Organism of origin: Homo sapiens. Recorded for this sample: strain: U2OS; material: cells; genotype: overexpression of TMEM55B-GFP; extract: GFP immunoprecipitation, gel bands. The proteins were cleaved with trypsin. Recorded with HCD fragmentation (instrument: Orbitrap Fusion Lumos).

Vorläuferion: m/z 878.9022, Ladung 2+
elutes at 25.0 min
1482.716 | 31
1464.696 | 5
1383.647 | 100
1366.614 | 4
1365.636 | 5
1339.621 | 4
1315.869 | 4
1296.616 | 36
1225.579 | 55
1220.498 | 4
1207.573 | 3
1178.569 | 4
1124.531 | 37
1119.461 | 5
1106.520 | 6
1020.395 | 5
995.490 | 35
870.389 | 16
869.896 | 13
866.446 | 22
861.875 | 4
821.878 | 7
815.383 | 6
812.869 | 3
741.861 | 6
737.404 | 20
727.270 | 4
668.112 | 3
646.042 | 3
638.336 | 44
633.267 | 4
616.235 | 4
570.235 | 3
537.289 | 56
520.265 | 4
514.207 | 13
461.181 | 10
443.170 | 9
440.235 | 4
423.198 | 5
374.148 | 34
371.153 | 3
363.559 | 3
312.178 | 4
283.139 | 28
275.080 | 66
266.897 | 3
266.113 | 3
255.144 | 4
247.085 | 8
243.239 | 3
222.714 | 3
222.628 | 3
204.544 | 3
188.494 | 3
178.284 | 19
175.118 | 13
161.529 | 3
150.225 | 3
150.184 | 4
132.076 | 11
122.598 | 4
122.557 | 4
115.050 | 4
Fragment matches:
  175.118 y(1) +R
  312.178 y(2) +H
  440.235 y(3) +Q
  537.289 y(4) +P
  638.336 y(5) +T
  737.404 y(6) +V
  866.446 y(7) +E
  995.490 y(8) +E
  1124.531 y(9) +E
  1225.579 y(10) +T
  1296.616 y(11) +A
  1383.647 y(12) +S
  1482.716 y(13) +V
  741.861 y(13)++
  821.878 y(14)++ +C(cam)
  275.080 b(2) +NC(cam)
  374.148 b(3) +V
  461.181 b(4) +S
  633.267 b(6) +AT
  1020.395 b(9) +EEE
  1119.461 b(10) +V
  1220.498 b(11) +T
  520.265 y(4)-NH3
  1106.520 y(9)-H2O
  1207.573 y(10)-H2O
  1365.636 y(12)-H2O
  1366.614 y(12)-NH3
  1464.696 y(13)-H2O
  812.869 y(14)-H2O++
  443.170 b(4)-H2O
  514.207 b(5)-H2O
  616.235 b(6)-NH3
  247.085 a(2)
  869.896 precursor-H2O++
  870.389 precursor-NH3++
Sequence: NC(cam)VSATEEEVTPQHR
Match confidence: very strong, 99%
Chemical formula: C70H113N23O28S | Precursor error: +3.0 ppm | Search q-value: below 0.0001 | Organism: Homo sapiens | Observed mass: 1755.790 Da | Residues whose order the peaks leave open: none